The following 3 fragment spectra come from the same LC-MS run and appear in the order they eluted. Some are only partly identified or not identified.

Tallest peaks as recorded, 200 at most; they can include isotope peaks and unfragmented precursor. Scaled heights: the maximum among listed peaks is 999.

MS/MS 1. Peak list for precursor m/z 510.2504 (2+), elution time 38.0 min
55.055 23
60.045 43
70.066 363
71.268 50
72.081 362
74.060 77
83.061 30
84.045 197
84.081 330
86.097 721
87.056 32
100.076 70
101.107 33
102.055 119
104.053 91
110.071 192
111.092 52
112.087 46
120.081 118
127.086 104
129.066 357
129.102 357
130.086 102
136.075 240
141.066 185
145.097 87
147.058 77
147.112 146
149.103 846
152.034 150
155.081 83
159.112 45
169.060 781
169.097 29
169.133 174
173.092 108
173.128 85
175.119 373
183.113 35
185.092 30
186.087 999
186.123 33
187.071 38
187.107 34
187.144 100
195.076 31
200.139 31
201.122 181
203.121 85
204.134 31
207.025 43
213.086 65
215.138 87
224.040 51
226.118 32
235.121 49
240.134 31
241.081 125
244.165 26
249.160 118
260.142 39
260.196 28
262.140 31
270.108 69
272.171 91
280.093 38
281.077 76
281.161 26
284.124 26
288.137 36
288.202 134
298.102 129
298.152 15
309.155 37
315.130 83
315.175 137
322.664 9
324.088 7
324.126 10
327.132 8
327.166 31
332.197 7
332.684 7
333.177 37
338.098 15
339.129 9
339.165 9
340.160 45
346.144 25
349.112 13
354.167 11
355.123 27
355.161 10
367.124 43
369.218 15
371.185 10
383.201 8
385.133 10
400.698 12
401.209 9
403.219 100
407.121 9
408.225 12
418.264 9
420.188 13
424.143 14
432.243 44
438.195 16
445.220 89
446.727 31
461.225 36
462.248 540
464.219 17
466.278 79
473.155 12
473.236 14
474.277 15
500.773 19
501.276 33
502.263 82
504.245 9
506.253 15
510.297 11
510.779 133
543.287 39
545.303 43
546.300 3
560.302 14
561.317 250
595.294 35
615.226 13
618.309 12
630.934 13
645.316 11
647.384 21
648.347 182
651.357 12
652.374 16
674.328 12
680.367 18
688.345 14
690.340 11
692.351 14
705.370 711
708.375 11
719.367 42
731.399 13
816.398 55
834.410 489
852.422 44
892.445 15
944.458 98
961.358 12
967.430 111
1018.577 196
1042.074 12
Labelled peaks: {"60.045": "imm S", "72.081": "imm V", "84.045": "imm E-18", "86.097": "imm L/I", "102.055": "imm E", "112.087": "imm R-17", "159.112": "int(SV-28)", "169.060": "b2-17", "169.097": "int(SV-18)", "175.119": "y1", "186.087": "b2", "187.071": "int(EG)", "187.107": "int(SV)", "260.142": "int(C(+71.04)L-28)", "281.161": "y4^2+", "288.137": "int(C(+71.04)L)", "288.202": "y2", "298.102": "b3-17", "315.130": "b3", "355.123": "b4-17", "445.220": "y3-17", "462.248": "y3", "561.317": "y4", "648.347": "y5", "688.345": "y6-17", "705.370": "y6", "816.398": "y7-18", "834.410": "y7", "944.458": "y8-18"}
Ranked matches:
#1 GQEGSVC(+71.04)LR (secure, 99%)
Monoisotopic mass: 1018.4866 Da
Precursor error: -0.3 ppm
Intensity explained: 45%
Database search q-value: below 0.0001
Protein match: Dickkopf-related protein 1 (DKK1, O94907)
Location: 183-191

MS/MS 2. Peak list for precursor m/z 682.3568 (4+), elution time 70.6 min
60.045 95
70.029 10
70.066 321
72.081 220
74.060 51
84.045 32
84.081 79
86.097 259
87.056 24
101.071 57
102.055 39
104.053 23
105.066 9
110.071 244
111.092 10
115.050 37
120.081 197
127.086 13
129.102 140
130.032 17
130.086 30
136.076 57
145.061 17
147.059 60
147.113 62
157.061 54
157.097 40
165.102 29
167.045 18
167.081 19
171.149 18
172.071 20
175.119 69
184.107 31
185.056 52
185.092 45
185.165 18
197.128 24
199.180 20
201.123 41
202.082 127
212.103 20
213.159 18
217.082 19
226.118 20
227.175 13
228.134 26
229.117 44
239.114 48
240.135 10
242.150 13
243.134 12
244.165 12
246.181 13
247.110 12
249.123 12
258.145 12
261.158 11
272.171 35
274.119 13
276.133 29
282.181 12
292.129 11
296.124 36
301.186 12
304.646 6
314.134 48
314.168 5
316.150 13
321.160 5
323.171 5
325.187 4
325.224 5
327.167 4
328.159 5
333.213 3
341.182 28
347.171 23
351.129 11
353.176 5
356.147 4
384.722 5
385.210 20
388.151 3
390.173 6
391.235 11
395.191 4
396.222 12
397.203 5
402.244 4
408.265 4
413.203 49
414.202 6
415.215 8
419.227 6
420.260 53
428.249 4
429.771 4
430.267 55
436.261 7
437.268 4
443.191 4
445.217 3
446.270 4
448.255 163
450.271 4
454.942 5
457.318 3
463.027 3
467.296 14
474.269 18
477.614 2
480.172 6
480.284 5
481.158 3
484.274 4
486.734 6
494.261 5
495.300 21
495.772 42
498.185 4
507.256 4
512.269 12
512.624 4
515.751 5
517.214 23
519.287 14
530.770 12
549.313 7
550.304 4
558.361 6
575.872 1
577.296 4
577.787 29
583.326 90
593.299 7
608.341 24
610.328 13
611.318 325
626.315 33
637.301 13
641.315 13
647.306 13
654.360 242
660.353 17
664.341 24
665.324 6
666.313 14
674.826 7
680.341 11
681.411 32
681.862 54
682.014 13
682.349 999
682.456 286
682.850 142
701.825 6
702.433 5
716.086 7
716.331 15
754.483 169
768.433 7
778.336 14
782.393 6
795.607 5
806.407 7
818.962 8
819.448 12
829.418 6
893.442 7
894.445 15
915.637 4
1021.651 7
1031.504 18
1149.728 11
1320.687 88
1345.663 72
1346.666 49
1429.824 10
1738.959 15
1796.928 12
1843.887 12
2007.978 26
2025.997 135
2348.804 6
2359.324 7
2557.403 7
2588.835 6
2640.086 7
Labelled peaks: {"60.045": "a1", "70.066": "imm P", "72.081": "imm V", "74.060": "y1^2+", "84.045": "imm E-18", "84.081": "imm K-17", "86.097": "imm L/I", "87.056": "imm N", "102.055": "imm E", "120.081": "imm F", "129.102": "y1-18", "130.086": "y1-17", "147.113": "y1", "185.056": "b2-17", "202.082": "b2", "246.181": "y2", "296.124": "int(PSE-18)", "314.134": "int(PSE)", "316.150": "int(SEV)", "325.224": "int(PVK)", "333.213": "y3", "341.182": "int(PDK)", "413.203": "int(PSEV)", "430.267": "y4", "498.185": "b5-17", "512.269": "int(PSEVV)", "512.624": "y14^3+", "558.361": "y5", "608.341": "int(PDKPGI)", "641.315": "int(PSEVVE)", "754.483": "y7", "768.433": "y14^2+", "818.962": "y15^2+", "1149.728": "y11"}
Ranked matches:
#1 SNPSEVVEFTTC(+71.04)PDKPGIPVKPSVK (uncertain, 60%)
#2 anything else (uncertain, 40%)

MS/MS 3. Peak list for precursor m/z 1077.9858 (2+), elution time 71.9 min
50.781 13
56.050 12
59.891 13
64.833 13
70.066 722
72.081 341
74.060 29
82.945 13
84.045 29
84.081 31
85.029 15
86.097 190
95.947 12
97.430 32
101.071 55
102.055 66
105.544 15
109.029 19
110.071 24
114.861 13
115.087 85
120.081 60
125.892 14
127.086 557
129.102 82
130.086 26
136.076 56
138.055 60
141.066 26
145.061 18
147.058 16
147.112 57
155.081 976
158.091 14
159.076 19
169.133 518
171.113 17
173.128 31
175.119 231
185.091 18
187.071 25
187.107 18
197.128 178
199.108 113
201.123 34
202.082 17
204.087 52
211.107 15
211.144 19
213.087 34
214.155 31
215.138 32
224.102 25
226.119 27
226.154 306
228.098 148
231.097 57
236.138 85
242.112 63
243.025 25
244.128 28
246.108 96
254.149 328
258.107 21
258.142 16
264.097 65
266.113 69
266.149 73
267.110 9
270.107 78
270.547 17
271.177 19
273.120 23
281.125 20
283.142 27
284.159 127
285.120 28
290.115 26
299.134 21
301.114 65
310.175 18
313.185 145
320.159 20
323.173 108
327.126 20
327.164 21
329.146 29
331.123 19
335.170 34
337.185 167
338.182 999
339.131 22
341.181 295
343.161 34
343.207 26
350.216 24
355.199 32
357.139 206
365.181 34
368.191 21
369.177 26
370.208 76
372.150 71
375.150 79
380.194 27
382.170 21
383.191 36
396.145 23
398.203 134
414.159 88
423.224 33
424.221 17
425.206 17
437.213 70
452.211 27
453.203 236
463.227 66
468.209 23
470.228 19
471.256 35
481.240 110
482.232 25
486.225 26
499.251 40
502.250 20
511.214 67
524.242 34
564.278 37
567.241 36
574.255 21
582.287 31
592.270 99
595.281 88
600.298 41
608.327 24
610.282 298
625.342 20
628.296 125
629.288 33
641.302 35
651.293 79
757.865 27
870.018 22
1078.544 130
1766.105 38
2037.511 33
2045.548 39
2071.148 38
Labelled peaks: {"70.066": "imm P", "72.081": "imm V", "74.060": "imm T", "84.045": "imm E-18", "102.055": "imm E", "127.086": "a2", "136.076": "imm Y", "141.066": "int(GT-18)", "145.061": "int(SG)", "155.081": "b2", "158.091": "y1-17", "159.076": "int(GT)", "169.133": "int(PV-28)", "175.119": "y1", "187.071": "int(AD)", "187.107": "int(VS)", "197.128": "int(PV)", "213.087": "int(TE-18)", "226.119": "int(VSG-18)", "226.154": "a3", "228.098": "int(SGT-18)", "231.097": "int(TE)", "236.138": "b3-18", "244.128": "int(VSG)", "246.108": "int(SGT)", "254.149": "b3", "258.107": "int(AAD)", "266.149": "int(PVS-18)", "284.159": "int(PVS)", "313.185": "a4", "323.173": "b4-18", "338.182": "y2", "341.181": "b4", "370.208": "a5", "375.150": "int(SGTE)", "380.194": "b5-18", "398.203": "b5", "423.224": "int(PEPV)", "453.203": "y3", "471.256": "a6", "481.240": "b6-18", "499.251": "b6", "524.242": "y4", "595.281": "y5", "600.298": "a7", "610.282": "b7-18", "628.296": "b7", "651.293": "y11^2+"}
Ranked matches:
#1 GPVSGTEPEPVYSMEAADYR (secure, 99%)
Monoisotopic mass: 2153.9575 Da
Precursor error: -0.2 ppm
Intensity explained: 68%
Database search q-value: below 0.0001
Protein match: Src substrate cortactin (CTTN, Q14247)
Location: 435-454

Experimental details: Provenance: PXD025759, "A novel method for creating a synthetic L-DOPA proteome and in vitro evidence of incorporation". Origin (species): Homo sapiens. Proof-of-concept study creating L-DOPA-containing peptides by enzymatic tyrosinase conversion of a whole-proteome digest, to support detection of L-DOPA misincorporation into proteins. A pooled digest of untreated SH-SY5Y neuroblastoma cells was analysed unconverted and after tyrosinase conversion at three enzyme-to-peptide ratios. Sample details: strain: SH-SY5Y; material: cell lysate tryptic digest (pooled, untreated cells); treatment: none (unconverted control digest); dose: none. The proteins underwent trypsin digestion. Which instrument? Q Exactive.